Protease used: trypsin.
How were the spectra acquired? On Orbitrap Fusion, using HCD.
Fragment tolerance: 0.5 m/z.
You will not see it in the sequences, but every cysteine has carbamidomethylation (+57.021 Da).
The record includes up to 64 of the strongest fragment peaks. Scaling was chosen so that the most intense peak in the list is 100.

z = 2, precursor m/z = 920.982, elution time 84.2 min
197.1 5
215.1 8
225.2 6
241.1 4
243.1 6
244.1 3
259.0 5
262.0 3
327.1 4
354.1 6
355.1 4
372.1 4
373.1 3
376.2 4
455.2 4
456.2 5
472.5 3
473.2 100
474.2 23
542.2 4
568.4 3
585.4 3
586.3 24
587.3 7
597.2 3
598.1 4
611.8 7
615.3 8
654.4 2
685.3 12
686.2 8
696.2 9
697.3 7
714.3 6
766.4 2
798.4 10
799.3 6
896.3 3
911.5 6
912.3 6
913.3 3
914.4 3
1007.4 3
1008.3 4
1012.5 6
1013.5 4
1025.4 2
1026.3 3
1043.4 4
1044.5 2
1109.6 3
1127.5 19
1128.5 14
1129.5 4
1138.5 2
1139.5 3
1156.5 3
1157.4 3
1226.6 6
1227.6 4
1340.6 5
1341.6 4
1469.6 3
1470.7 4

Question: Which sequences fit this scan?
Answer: ELEENVDTLIVIPNDK
Est. probability: 99%

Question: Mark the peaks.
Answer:
m/z 215.1: a2
m/z 225.2: b2-H2O
m/z 243.1: b2
m/z 262.0: y2
m/z 354.1: b3-H2O
m/z 372.1: b3
m/z 376.2: y3
m/z 455.2: y4-H2O
m/z 473.2: y4
m/z 474.2: y4+i
m/z 586.3: y5
m/z 597.2: b5-H2O
m/z 598.1: b5-NH3
m/z 615.3: b5
m/z 685.3: y6
m/z 696.2: b6-H2O
m/z 714.3: b6
m/z 798.4: y7
m/z 799.3: y7+i
m/z 911.5: y8
m/z 1012.5: y9
m/z 1013.5: y9+i
m/z 1025.4: b9-H2O
m/z 1026.3: b9-NH3
m/z 1043.4: b9
m/z 1044.5: b9+i
m/z 1109.6: y10-H2O
m/z 1127.5: y10
m/z 1128.5: y10+i
m/z 1138.5: b10-H2O
m/z 1139.5: b10-NH3
m/z 1156.5: b10
m/z 1157.4: b10+i
m/z 1226.6: y11

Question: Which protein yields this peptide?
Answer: Cell division protein FtsZ (ftsZ, D6GRV7), residues 154 to 169.

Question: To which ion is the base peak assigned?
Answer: The peak at m/z 473.2 is the ion y4, which here means the last 4 residues (PNDK), charge 1+.

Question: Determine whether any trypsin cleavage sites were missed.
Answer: No site was missed.